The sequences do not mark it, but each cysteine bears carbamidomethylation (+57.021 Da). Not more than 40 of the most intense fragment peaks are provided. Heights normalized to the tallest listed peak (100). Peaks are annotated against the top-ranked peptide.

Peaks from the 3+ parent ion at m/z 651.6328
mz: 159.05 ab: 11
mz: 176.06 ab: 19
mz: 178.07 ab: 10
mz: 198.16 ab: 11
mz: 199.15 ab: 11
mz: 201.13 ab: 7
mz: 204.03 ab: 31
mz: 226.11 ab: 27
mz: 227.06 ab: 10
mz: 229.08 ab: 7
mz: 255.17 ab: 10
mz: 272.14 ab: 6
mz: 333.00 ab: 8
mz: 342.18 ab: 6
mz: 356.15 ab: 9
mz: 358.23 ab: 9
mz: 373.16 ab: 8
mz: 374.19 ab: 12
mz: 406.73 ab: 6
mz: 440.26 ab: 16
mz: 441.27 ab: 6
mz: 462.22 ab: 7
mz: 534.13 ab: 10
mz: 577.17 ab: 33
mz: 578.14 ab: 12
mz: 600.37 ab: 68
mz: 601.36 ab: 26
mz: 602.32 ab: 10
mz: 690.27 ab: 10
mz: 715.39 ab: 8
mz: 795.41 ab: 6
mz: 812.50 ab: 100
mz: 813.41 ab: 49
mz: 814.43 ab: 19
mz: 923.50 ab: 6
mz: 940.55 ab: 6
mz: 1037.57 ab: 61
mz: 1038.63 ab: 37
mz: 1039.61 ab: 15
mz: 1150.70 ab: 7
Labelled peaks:
y(2) +PR 272.14
y(4) +PA 440.26
y(5) +C 600.37
y(6) +D 715.39
y(6)²⁺ 358.23
y(7) +P 812.50
y(7)²⁺ 406.73
y(8) +Q 940.55
y(9) +P 1037.57
y(10) +L 1150.70
b(1) +(carb)-C 204.03
b(2) +E 333.00
b(3) +E 462.22
b(4) +D 577.17
b(5) +L 690.27
y(2)-NH3 255.17
y(7)-NH3 795.41
y(8)-NH3 923.50
a(1) 176.06
y(4) isotope 441.27
b(4) isotope 578.14
y(5) isotope 601.36
y(7) isotope 813.41
y(9) isotope 1038.63
First choice: (carb)-CEEDLLLPQPDCPAPR
ID confidence: good
Modified residues: carbamylation on the N-terminus
Chemical formula: C81H129N23O29S2
Calculated mass: 1951.8768 Da
Error: -0.1 ppm
Matched intensity: 75%
Bond coverage: 13 of 15
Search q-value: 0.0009
Order not fixed by the main ion series: P13-A14, P15-R16

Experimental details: Proteins were cut into peptides with trypsin. Fragmentation type: HCD. Fragments were measured at unit resolution, so match them within 0.5 m/z.